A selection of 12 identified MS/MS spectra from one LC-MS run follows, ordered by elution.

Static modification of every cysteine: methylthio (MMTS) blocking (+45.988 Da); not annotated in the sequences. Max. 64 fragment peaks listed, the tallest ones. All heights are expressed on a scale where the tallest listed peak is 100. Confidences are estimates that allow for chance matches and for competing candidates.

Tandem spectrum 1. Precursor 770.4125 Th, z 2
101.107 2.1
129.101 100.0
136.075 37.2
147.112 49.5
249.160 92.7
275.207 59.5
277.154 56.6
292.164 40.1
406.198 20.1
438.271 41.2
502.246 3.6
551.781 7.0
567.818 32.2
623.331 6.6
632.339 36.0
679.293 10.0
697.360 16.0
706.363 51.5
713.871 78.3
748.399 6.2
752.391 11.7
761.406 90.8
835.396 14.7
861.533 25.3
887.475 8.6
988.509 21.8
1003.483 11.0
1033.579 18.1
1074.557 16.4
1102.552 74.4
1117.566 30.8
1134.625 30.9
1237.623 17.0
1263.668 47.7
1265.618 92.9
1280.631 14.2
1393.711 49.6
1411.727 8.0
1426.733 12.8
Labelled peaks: {"147.112": "y1 +K", "275.207": "y2 +K", "438.271": "y3 +Y", "861.533": "y7", "1033.579": "y9 +GD", "1134.625": "y10 +T", "567.818": "y10^2", "1263.668": "y11 +E", "632.339": "y11^2", "1426.733": "y12 +Y", "713.871": "y12^2", "277.154": "b2 +IY", "406.198": "b3 +E", "679.293": "b6 +TGD", "835.396": "b7 +R", "1003.483": "b9 +PA", "502.246": "b9^2", "1102.552": "b10 +V", "551.781": "b10^2", "1265.618": "b11 +Y", "1393.711": "b12 +K", "697.360": "b12^2", "129.101": "y1-18", "623.331": "y11-18^2", "249.160": "a2", "1074.557": "a10", "1237.623": "a11", "761.406": "precursor-18^2", "292.164": "internal YK", "101.107": "imm. K", "136.075": "imm. Y"}
ID: IYETGDRPAVYKK (confidence 99%)
Formula: C70H110N18O21
Calculated monoisotopic mass: 1538.8093 Da

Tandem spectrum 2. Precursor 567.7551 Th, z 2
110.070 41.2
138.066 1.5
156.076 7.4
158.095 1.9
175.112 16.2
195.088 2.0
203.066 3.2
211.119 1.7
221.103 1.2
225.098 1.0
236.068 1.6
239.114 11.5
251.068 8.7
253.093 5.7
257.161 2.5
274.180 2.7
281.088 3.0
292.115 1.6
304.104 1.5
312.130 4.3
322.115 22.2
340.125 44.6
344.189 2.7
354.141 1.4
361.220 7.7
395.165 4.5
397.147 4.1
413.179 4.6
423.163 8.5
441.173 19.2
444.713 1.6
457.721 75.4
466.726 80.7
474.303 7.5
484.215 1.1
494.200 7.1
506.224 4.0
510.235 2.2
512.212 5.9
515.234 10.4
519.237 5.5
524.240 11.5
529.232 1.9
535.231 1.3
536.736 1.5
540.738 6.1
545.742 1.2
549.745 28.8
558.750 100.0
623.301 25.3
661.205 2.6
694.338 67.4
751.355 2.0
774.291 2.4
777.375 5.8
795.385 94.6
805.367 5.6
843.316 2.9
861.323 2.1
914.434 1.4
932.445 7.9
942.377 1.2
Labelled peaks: {"361.220": "y3 +SVR", "474.303": "y4 +L", "623.301": "y5 +C", "694.338": "y6 +A", "795.385": "y7 +T", "932.445": "y8 +H", "466.726": "y8^2", "524.240": "y9^2 +D", "203.066": "b2 +SD", "340.125": "b3 +H", "441.173": "b4 +T", "512.212": "b5 +A", "661.205": "b6 +C", "774.291": "b7 +L", "861.323": "b8 +S", "158.095": "y1-17", "257.161": "y2-17", "777.375": "y7-18", "914.434": "y8-18", "457.721": "y8-18^2", "515.234": "y9-18^2", "322.115": "b3-18", "423.163": "b4-18", "494.200": "b5-18", "843.316": "b8-18", "942.377": "b9-18", "312.130": "a3", "413.179": "a4", "484.215": "a5", "558.750": "precursor-18^2", "211.119": "internal HT-28", "221.103": "internal HT-18", "225.098": "internal DH-28", "239.114": "internal HT", "253.093": "internal DH", "354.141": "internal DHT", "110.070": "imm. H"}
ID: SDHTACLSVR (confidence 99%)
Formula: C44H75N15O16S2
Calculated monoisotopic mass: 1133.4958 Da

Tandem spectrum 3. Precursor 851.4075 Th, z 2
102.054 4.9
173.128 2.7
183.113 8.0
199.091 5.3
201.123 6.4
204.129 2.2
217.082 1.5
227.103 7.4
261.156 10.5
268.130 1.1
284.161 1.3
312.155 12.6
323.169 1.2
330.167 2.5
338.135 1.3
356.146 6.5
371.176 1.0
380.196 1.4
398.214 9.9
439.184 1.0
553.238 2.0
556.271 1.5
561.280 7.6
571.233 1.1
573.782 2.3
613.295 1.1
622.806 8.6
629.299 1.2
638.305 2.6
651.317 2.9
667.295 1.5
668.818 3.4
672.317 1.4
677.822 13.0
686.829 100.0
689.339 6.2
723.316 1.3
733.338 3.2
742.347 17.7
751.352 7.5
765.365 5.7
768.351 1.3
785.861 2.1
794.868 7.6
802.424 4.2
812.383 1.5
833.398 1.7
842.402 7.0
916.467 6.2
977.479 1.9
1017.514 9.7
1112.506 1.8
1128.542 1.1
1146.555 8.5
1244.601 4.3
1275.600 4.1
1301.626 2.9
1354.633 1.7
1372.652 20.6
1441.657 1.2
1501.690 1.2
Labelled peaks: {"261.156": "y3 +GGK", "398.214": "y4 +H", "561.280": "y5 +Y", "689.339": "y6 +Q", "802.424": "y7 +L", "916.467": "y8 +N", "1017.514": "y9 +T", "1146.555": "y10 +E", "573.782": "y10^2", "1275.600": "y11 +E", "638.305": "y11^2", "1372.652": "y12 +P", "686.829": "y12^2", "1501.690": "y13 +E", "751.352": "y13^2", "794.868": "y14^2 +S", "201.123": "b2 +LS", "330.167": "b3 +E", "1441.657": "b12", "672.317": "y6-17", "1128.542": "y10-18", "629.299": "y11-18^2", "1354.633": "y12-18", "677.822": "y12-18^2", "742.347": "y13-18^2", "785.861": "y14-18^2", "183.113": "b2-18", "312.155": "b3-18", "667.295": "b6-18", "768.351": "b7-18", "173.128": "a2", "842.402": "precursor-18^2", "217.082": "internal SE", "227.103": "internal EP", "338.135": "internal EPE-18", "356.146": "internal EPE", "571.233": "internal PEETN", "102.054": "imm. E"}
ID: LSEPEETNLQYHGGK (confidence 99%)
Formula: C73H112N20O27
Calculated monoisotopic mass: 1700.8006 Da

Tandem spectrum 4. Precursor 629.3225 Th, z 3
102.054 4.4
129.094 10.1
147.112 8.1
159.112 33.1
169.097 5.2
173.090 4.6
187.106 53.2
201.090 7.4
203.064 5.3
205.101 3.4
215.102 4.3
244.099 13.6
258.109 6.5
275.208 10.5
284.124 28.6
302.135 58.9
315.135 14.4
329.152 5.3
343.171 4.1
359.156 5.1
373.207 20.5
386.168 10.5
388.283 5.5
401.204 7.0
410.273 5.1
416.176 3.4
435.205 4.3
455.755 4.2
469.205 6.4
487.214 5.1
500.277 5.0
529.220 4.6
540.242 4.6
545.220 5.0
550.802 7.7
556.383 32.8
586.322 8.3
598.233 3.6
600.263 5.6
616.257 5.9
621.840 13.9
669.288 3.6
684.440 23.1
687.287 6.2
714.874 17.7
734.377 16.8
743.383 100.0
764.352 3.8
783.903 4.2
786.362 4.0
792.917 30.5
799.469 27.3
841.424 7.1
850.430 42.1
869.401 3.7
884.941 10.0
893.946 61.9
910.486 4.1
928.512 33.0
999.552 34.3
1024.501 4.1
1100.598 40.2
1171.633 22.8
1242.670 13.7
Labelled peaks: {"147.112": "y1 +K", "275.208": "y2 +K", "556.383": "y5 +PAL", "684.440": "y7 +GA", "799.469": "y8 +D", "928.512": "y9 +E", "999.552": "y10 +A", "500.277": "y10^2", "1100.598": "y11 +T", "550.802": "y11^2", "1171.633": "y12 +A", "586.322": "y12^2", "1242.670": "y13 +A", "621.840": "y13^2", "714.874": "y15^2 +GE", "743.383": "y16^2 +G", "792.917": "y17^2 +V", "850.430": "y18^2 +D", "893.946": "y19^2 +S", "187.106": "b2 +VS", "302.135": "b3 +D", "401.204": "b4 +V", "786.362": "b9", "455.755": "y9-18^2", "734.377": "y16-18^2", "841.424": "y18-18^2", "884.941": "y19-18^2", "169.097": "b2-18", "284.124": "b3-18", "869.401": "b10-18", "159.112": "a2", "373.207": "a4", "201.090": "internal EA", "215.102": "internal DV", "258.109": "internal GEA", "359.156": "internal SDVG", "102.054": "imm. E"}
ID: VSDVGGEAATAEDGAPALKK (confidence 99%)
Formula: C79H132N22O31
Calculated monoisotopic mass: 1884.9429 Da

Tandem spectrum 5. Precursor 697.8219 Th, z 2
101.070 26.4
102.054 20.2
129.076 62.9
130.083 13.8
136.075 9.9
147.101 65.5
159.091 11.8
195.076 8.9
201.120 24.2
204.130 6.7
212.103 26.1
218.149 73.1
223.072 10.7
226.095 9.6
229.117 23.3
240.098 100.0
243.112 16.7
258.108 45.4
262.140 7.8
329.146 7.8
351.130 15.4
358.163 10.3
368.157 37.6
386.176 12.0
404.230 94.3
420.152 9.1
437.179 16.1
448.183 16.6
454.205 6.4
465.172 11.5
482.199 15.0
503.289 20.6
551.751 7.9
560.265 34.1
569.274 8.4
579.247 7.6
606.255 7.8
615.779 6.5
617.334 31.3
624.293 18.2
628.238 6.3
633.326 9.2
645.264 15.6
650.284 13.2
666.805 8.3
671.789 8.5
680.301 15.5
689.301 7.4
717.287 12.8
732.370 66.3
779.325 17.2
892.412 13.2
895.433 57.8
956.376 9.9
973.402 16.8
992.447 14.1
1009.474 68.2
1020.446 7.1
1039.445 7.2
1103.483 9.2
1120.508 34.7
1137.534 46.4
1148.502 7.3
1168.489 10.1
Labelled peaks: {"218.149": "y2 +AK", "404.230": "y3 +W", "503.289": "y4 +V", "617.334": "y5 +N", "732.370": "y6 +D", "895.433": "y7 +Y", "1009.474": "y8 +N", "1137.534": "y9 +Q", "569.274": "y9^2", "258.108": "b2 +EQ", "201.120": "y2-17", "992.447": "y8-17", "1120.508": "y9-17", "560.265": "y9-18^2", "624.293": "y10-18^2", "240.098": "b2-18", "368.157": "b3-18", "482.199": "b4-18", "645.264": "b5-18", "973.402": "b8-18", "102.054": "a1", "689.301": "precursor-17^2", "329.146": "internal DNV", "101.070": "imm. Q", "136.075": "imm. Y", "159.091": "imm. W"}
ID: EQQNYDNVWAK (confidence 99%)
Formula: C61H87N17O21
Calculated monoisotopic mass: 1393.6262 Da

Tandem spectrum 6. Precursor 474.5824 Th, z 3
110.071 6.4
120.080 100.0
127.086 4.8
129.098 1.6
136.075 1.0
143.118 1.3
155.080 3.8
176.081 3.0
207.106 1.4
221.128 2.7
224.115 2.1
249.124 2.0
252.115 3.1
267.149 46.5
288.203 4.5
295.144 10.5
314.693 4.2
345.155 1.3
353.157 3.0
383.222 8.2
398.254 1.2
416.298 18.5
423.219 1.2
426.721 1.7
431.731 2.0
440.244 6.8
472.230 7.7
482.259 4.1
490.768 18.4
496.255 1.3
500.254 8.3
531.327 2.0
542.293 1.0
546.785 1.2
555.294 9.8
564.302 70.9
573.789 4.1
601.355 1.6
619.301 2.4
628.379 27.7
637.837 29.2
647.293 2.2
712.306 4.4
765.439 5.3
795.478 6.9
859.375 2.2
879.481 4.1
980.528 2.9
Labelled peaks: {"416.298": "y3 +LRK", "531.327": "y4 +D", "628.379": "y5 +P", "314.693": "y5^2", "765.439": "y6 +H", "383.222": "y6^2", "879.481": "y7 +N", "440.244": "y7^2", "980.528": "y8 +T", "490.768": "y8^2", "564.302": "y9^2 +F", "637.837": "y10^2 +F", "295.144": "b2 +FF", "431.731": "y7-17^2", "482.259": "y8-17^2", "555.294": "y9-18^2", "267.149": "a2", "221.128": "internal FT-28", "249.124": "internal FT", "353.157": "internal TNH", "110.071": "imm. H", "120.080": "imm. F"}
ID: FFFTNHPDLRK (confidence 99%)
Formula: C68H96N18O16
Calculated monoisotopic mass: 1420.7252 Da

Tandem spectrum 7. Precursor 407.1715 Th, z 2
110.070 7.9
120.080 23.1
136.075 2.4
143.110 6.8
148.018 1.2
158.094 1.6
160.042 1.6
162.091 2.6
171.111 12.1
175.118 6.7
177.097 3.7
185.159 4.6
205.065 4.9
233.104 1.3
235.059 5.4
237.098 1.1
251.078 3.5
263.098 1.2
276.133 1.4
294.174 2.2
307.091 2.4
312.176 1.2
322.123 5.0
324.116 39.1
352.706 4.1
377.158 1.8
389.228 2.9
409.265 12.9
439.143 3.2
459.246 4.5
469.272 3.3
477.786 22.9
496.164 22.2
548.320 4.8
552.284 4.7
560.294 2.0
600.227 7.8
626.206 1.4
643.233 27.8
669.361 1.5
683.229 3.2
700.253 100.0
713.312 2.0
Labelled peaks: {"175.118": "y1 +R", "324.116": "y2 +C", "439.143": "y3 +D", "496.164": "y4 +G", "643.233": "y5 +F", "322.123": "y5^2", "700.253": "y6 +G", "171.111": "b2 +IG", "158.094": "y1-17", "307.091": "y2-17", "626.206": "y5-17", "683.229": "y6-17", "120.080": "imm. F"}
ID: IGFGDCR (confidence 99%)
Formula: C33H52N10O10S2
Calculated monoisotopic mass: 812.3309 Da

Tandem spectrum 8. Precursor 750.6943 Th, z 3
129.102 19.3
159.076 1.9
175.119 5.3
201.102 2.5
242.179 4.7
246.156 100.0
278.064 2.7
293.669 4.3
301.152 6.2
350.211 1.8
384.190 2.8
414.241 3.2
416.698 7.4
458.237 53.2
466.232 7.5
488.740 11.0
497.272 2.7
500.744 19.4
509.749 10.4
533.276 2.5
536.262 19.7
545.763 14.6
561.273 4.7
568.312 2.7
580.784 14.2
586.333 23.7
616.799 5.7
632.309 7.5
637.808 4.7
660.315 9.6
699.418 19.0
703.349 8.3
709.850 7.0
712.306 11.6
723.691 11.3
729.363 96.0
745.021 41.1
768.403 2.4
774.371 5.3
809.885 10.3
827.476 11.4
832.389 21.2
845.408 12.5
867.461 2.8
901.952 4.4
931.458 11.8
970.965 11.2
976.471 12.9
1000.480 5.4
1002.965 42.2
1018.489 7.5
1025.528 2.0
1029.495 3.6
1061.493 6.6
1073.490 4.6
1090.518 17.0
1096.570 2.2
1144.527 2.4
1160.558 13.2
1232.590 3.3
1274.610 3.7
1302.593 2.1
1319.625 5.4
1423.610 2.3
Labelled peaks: {"175.119": "y1 +R", "246.156": "y2 +A", "458.237": "y4 +PD", "586.333": "y5 +K", "293.669": "y5^2", "699.418": "y6 +L", "350.211": "y6^2", "827.476": "y7 +Q", "414.241": "y7^2", "976.471": "y8 +C", "488.740": "y8^2", "1090.518": "y9 +N", "545.763": "y9^2", "1232.590": "y11 +AA", "616.799": "y11^2", "1319.625": "y12 +S", "660.315": "y12^2", "709.850": "y13^2 +V", "774.371": "y14^2 +E", "809.885": "y15^2 +A", "845.408": "y16^2 +A", "901.952": "y17^2 +L", "1061.493": "y20^2 +GDM(+15.99)", "301.152": "b3 +KGD", "561.273": "b5 +M(+15.99)L", "632.309": "b6 +A", "703.349": "b7 +A", "832.389": "b8 +E", "416.698": "b8^2", "931.458": "b9 +V", "466.232": "b9^2", "1018.489": "b10 +S", "509.749": "b10^2", "1160.558": "b12 +AA", "580.784": "b12^2", "1274.610": "b13 +N", "637.808": "b13^2", "1423.610": "b14 +C", "712.306": "b14^2", "1002.965": "b19^2", "1073.490": "y9-17", "1144.527": "y10-17", "1302.593": "y12-17", "1029.495": "y20-64^2", "384.190": "b4-64", "497.272": "b5-64", "568.312": "b6-64", "867.461": "b9-64", "1000.480": "b10-18", "500.744": "b10-18^2", "1025.528": "b11-64", "536.262": "b11-18^2", "1096.570": "b12-64", "533.276": "a5", "729.363": "precursor-64^3", "745.021": "precursor-17^3", "159.076": "internal SA", "278.064": "internal CQ"}
ID: KGDM(+15.99)LAAEVSAANCQLKPDAR (confidence 99%)
Formula: C91H156N28O32S3
Calculated monoisotopic mass: 2249.0603 Da

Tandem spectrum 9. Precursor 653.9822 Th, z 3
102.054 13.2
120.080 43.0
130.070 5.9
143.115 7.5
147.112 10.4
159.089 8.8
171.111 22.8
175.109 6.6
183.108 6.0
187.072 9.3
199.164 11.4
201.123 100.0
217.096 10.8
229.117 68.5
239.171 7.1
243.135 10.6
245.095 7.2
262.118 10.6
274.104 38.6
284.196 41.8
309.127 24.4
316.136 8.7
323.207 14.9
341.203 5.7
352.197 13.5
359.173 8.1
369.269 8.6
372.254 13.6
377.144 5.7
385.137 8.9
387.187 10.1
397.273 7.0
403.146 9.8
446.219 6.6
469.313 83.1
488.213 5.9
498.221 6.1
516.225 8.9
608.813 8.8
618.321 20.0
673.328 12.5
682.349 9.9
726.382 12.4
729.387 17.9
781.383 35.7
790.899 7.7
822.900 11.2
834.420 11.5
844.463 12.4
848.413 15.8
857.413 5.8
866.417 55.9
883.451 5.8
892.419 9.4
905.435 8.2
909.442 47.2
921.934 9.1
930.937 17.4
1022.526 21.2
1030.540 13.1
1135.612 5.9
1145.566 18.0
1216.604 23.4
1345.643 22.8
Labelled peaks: {"147.112": "y1 +K", "469.313": "y4 +PPK", "844.463": "y7 +DM(+15.99)L", "1030.540": "y8 +W", "1145.566": "y9 +D", "1216.604": "y10 +A", "1345.643": "y11 +E", "673.328": "y11^2", "822.900": "y14^2 +GEI", "866.417": "y15^2 +S", "930.937": "y16^2 +E", "229.117": "b2 +VE", "790.899": "y14-64^2", "834.420": "y15-64^2", "857.413": "y15-18^2", "921.934": "y16-18^2", "201.123": "a2", "187.072": "internal GE", "243.135": "internal EI", "274.104": "internal ESG", "323.207": "internal PPK", "387.187": "internal SGEI", "403.146": "internal ESGE", "102.054": "imm. E", "159.089": "imm. W"}
ID: VESGEIEADWDM(+15.99)LPPKK (confidence 99%)
Formula: C86H134N20O30S
Calculated monoisotopic mass: 1958.9295 Da

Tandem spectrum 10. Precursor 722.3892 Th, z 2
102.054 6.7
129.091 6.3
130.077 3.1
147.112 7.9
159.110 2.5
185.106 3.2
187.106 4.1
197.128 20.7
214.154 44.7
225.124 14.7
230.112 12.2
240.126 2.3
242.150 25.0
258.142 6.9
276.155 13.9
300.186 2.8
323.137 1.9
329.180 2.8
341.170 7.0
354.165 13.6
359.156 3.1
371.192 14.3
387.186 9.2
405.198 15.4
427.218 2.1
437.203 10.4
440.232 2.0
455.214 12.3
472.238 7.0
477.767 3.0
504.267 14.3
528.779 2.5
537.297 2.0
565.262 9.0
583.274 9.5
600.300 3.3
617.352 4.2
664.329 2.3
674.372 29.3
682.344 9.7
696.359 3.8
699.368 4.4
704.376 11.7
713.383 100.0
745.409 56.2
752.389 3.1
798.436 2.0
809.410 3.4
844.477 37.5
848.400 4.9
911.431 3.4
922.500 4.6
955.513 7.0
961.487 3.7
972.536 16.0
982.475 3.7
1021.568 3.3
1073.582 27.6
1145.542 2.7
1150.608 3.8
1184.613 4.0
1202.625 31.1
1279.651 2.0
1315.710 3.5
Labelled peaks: {"147.112": "y1 +K", "276.155": "y2 +E", "405.198": "y3 +E", "504.267": "y4 +V", "617.352": "y5 +L", "674.372": "y6 +G", "745.409": "y7 +A", "844.477": "y8 +V", "972.536": "y9 +Q", "1073.582": "y10 +T", "537.297": "y10^2", "1202.625": "y11 +E", "1315.710": "y12 +L", "242.150": "b2 +QL", "371.192": "b3 +E", "472.238": "b4 +T", "600.300": "b5 +Q", "699.368": "b6 +V", "258.142": "y2-18", "387.186": "y3-18", "329.180": "y6-17^2", "955.513": "y9-17", "477.767": "y9-18^2", "528.779": "y10-17^2", "1184.613": "y11-18", "225.124": "b2-17", "354.165": "b3-17", "455.214": "b4-17", "583.274": "b5-17", "682.344": "b6-17", "752.389": "b7-18", "809.410": "b8-18", "922.500": "b9-18", "1021.568": "b10-18", "1150.608": "b11-18", "1279.651": "b12-18", "214.154": "a2", "713.383": "precursor-18^2", "230.112": "internal TQ", "359.156": "internal ETQ", "102.054": "imm. E"}
ID: QLETQVAGLVEEK (confidence 99%)
Formula: C62H106N16O23
Calculated monoisotopic mass: 1442.7617 Da

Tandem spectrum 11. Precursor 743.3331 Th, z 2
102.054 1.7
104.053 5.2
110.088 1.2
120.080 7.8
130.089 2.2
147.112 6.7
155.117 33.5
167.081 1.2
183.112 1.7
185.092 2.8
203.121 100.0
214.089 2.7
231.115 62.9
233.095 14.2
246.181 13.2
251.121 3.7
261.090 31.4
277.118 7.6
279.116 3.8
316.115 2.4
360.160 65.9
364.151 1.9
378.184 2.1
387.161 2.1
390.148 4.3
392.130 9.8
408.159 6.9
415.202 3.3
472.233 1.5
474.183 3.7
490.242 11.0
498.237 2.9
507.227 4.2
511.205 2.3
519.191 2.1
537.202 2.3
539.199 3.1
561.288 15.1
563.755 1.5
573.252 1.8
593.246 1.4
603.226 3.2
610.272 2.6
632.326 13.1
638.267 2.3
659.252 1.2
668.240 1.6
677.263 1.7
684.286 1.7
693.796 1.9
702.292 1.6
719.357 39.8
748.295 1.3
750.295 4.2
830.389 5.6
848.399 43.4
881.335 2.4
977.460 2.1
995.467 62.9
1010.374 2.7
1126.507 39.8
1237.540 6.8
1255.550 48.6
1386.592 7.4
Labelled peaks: {"147.112": "y1 +K", "246.181": "y2 +V", "561.288": "y5 +AED", "632.326": "y6 +A", "719.357": "y7 +S", "848.399": "y8 +E", "995.467": "y9 +F", "498.237": "y9^2", "1126.507": "y10 +M", "563.755": "y10^2", "1255.550": "y11 +E", "1386.592": "y12 +M", "693.796": "y12^2", "231.115": "b2 +VM", "360.160": "b3 +E", "638.267": "b5 +MF", "830.389": "y8-18", "977.460": "y9-18", "1237.540": "y11-18", "203.121": "a2", "610.272": "a5", "233.095": "internal ME-28", "251.121": "internal MF-28", "261.090": "internal ME", "277.118": "internal FE", "279.116": "internal MF", "316.115": "internal AED", "364.151": "internal FES", "390.148": "internal EMF-18", "392.130": "internal MEM", "408.159": "internal EMF", "537.202": "internal EMFE", "539.199": "internal MEMF", "102.054": "imm. E", "104.053": "imm. M", "120.080": "imm. F"}
ID: VMEMFESAAEDVK (confidence 99%)
Formula: C63H100N14O23S2
Calculated monoisotopic mass: 1484.6527 Da

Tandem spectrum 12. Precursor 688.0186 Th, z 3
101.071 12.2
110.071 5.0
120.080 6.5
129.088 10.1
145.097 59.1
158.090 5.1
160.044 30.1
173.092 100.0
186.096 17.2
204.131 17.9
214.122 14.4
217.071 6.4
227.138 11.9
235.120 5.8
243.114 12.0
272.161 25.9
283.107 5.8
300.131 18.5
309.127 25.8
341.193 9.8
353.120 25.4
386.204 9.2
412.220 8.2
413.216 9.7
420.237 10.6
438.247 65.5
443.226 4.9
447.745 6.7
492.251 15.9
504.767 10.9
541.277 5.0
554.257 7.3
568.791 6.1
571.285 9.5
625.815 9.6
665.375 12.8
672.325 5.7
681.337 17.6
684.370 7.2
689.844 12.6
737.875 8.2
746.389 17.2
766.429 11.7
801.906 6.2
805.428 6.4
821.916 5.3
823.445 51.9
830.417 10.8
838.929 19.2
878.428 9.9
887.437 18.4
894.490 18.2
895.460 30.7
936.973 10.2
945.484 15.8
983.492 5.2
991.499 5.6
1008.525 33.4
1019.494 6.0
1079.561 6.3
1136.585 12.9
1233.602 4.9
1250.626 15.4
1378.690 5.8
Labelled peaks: {"341.193": "y3 +HGK", "438.247": "y4 +P", "665.375": "y6 +NL", "766.429": "y7 +T", "823.445": "y8 +G", "447.745": "y9^2 +A", "1008.525": "y10 +N", "504.767": "y10^2", "1079.561": "y11 +A", "1136.585": "y12 +G", "568.791": "y12^2", "1250.626": "y13 +N", "625.815": "y13^2", "1378.690": "y14 +Q", "689.844": "y14^2", "746.389": "y15^2 +L", "838.929": "y17^2 +GQ", "945.484": "y19^2 +VN", "173.092": "b2 +TA", "272.161": "b3 +V", "386.204": "b4 +N", "443.226": "b5 +G", "571.285": "b6 +Q", "684.370": "b7 +L", "983.492": "b10 +QNG", "420.237": "y4-18", "805.428": "y8-18", "991.499": "y10-17", "1233.602": "y13-17", "681.337": "y14-17^2", "737.875": "y15-17^2", "801.906": "y16-17^2", "830.417": "y17-17^2", "887.437": "y18-17^2", "936.973": "y19-17^2", "554.257": "b6-17", "145.097": "a2", "235.120": "internal PH", "300.131": "internal NGQ", "413.216": "internal NGQL", "101.071": "imm. Q", "110.071": "imm. H"}
ID: TAVNGQLQNGANAGTNLPHGK (confidence 99%)
Formula: C85H140N30O30
Calculated monoisotopic mass: 2061.0352 Da

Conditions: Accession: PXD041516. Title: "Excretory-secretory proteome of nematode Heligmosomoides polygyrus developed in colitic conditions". Organism of origin: Heligmosomoides polygyrus bakeri. Experimental condition: material: excretory-secretory products; time: L4 stage (6 days post infection). Digest: trypsin. The spectra were recorded on LTQ Orbitrap Elite.